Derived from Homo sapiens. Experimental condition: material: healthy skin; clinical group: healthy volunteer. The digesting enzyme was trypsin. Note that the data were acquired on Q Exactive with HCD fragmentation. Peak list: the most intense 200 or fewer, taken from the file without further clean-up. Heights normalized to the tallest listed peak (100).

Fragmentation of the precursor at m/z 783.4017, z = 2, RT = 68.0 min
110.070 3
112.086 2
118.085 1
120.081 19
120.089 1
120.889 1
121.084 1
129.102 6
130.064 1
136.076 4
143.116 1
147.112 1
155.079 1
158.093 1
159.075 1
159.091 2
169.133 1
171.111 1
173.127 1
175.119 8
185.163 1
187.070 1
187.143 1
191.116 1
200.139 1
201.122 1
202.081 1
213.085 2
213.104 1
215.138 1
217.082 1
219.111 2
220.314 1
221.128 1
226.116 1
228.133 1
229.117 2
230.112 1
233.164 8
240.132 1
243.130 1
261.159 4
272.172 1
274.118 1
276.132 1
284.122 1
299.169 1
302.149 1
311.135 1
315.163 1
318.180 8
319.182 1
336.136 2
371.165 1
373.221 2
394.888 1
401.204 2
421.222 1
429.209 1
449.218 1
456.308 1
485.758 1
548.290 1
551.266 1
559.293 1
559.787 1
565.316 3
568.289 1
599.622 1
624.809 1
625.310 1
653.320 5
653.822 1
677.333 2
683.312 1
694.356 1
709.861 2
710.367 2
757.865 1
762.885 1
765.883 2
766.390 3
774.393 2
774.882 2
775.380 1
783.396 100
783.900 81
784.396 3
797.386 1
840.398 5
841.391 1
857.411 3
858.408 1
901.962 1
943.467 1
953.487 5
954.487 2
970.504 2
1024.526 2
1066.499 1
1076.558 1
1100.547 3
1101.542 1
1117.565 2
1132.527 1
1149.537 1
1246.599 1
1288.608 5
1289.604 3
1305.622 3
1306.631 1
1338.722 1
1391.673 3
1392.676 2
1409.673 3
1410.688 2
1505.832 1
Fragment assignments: p(2+) 783.396 | p(2+) iso1 783.900 | imm. F 120.081 | b3 318.180 | a2 233.164 | y1 175.119 | y7-NH3 953.487 | y6-NH3 840.398 | y10(2+) 653.320 | y10-NH3 1288.608 | imm. Y 136.076 | b2 261.159 | y8-NH3 1100.547 | y10-NH3 iso1 1289.604 | y6 857.411 | b11 1391.673 | y10 1305.622 | y4 565.316 | p(2+) iso2 784.396 | int GMF 336.136 | p-NH3(2+) 774.882 | y7 970.504 | y11(2+) iso1 710.367 | y5-NH3 677.333 | b11 iso1 1392.676 | p-H2O(2+) 774.393 | y11(2+) 709.861 | y7-NH3 iso1 954.487 | y8 1117.565 | imm. R-NH3 112.086 | b3 iso1 319.182 | y8(2+) 559.293 | b4 449.218 | y10(2+) iso1 653.822 | y8-NH3 iso1 1101.542 | a4 421.222 | y10 iso1 1306.631 | y4-NH3 548.290 | y5 694.356 | int LG 171.111 | y9(2+) 624.809 | y7(2+) 485.758 | p-NH3(2+) iso1 775.380 | int LG-CO 143.116 | imm. F iso1 121.084 | int LGM 302.149 | y9(2+) iso1 625.310 | y6 iso1 858.408 | y6(2+) 429.209 | y1-NH3 158.093
Proposed sequence: FLGMFLYEYARR
Probability correct: 0.99
Molecular formula: C75H108N18O17S | Calculated mass: 1564.7861 Da | Error: +1.8 ppm | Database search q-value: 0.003 | Protein's organism: Homo sapiens | Observed mass: 1564.789 Da